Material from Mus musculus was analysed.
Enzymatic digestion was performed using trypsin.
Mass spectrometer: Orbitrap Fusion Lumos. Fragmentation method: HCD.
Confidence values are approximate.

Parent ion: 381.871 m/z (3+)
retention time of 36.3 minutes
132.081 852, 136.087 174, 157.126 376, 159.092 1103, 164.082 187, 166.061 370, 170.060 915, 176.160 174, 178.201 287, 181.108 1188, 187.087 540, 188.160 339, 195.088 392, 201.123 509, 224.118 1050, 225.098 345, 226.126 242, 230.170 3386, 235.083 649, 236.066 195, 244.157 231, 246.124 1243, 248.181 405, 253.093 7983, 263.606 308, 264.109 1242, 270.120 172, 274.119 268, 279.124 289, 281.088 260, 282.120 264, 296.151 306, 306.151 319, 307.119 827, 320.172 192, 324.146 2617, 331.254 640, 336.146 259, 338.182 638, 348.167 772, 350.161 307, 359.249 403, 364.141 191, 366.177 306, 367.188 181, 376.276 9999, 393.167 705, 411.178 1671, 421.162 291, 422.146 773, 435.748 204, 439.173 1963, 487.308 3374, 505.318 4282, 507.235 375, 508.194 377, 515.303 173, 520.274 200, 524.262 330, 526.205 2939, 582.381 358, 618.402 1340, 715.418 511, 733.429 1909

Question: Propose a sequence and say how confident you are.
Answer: SWHDIEK(+229.16) (confident, 98%)

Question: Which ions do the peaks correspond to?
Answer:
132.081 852 [n/a], 136.087 174 [n/a], 157.126 376 [n/a], 159.092 1103 [Imm-W], 164.082 187 [n/a], 166.061 370 [n/a], 170.060 915 [n/a], 176.160 174 [n/a], 178.201 287 [n/a], 181.108 1188 [n/a], 187.087 540 [n/a], 188.160 339 [n/a], 195.088 392 [n/a], 201.123 509 [n/a], 224.118 1050 [n/a], 225.098 345 [int HD-CO], 226.126 242 [n/a], 230.170 3386 [cleaved tag], 235.083 649 [n/a], 236.066 195 [n/a], 244.157 231 [y2-H2O^2], 246.124 1243 [a2], 248.181 405 [n/a], 253.093 7983 [int HD], 263.606 308 [b4^2], 264.109 1242 [n/a], 270.120 172 [n/a], 274.119 268 [b2], 279.124 289 [n/a], 281.088 260 [n/a], 282.120 264 [n/a], 296.151 306 [int WH-CO], 306.151 319 [n/a], 307.119 827 [n/a], 320.172 192 [n/a], 324.146 2617 [int WH], 331.254 640 [n/a], 336.146 259 [n/a], 338.182 638 [n/a], 348.167 772 [n/a], 350.161 307 [n/a], 359.249 403 [y1-NH3], 364.141 191 [n/a], 366.177 306 [int HDI], 367.188 181 [n/a], 376.276 9999 [y1], 393.167 705 [b3-H2O], 411.178 1671 [b3], 421.162 291 [n/a], 422.146 773 [n/a], 435.748 204 [y5^2], 439.173 1963 [int WHD], 487.308 3374 [y2-H2O], 505.318 4282 [y2], 507.235 375 [n/a], 508.194 377 [b4-H2O], 515.303 173 [n/a], 520.274 200 [y6-NH3^2], 524.262 330 [n/a], 526.205 2939 [b4], 582.381 358 [n/a], 618.402 1340 [y3], 715.418 511 [y4-H2O], 733.429 1909 [y4]